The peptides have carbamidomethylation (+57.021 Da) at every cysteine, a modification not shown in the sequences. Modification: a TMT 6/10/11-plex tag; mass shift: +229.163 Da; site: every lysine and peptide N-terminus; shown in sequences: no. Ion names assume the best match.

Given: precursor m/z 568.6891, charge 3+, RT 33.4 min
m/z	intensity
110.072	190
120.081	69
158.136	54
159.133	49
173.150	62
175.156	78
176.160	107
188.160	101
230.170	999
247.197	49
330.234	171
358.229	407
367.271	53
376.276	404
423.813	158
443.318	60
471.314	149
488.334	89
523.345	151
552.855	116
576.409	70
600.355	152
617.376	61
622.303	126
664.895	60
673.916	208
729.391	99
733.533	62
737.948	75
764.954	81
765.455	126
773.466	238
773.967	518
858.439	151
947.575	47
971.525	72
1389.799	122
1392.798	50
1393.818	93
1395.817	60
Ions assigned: 376.276 [y1 +K], 423.813 [y3^2 +KL], 488.334 [y4^2 +E], 552.855 [y5^2 +E], 673.916 [y7^2 +Q[Deamidated]L], 358.229 [b1 +Q], 600.355 [b3 +Q[Deamidated]L], 729.391 [b4 +E], 858.439 [b5 +E], 664.895 [b7^2 +KL], 330.234 [a1], 230.170 [tag ion]
Rank 1: QQ[Deamidated]LEEKLK
Probability correct: 50%
Other possibilities: QQ[Deamidated]LEELKK (25%); QLQ[Deamidated]EEKLK (20%)
The order of two neighbouring residues is in doubt.
Neutral mass: 1703.045 Da

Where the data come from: The sample was obtained from Mus musculus. The sample: strain: C57BL/6 background; material: tibialis anterior muscle; health: mixed: healthy and Duchenne muscular dystrophy models; multiplexed genotypes: wild type, mdx, mdx52 (3 mice each); fraction: IEF fraction 71. Peptides were generated by digestion with trypsin. Fragmentation was carried out by HCD, with Q Exactive as the instrument.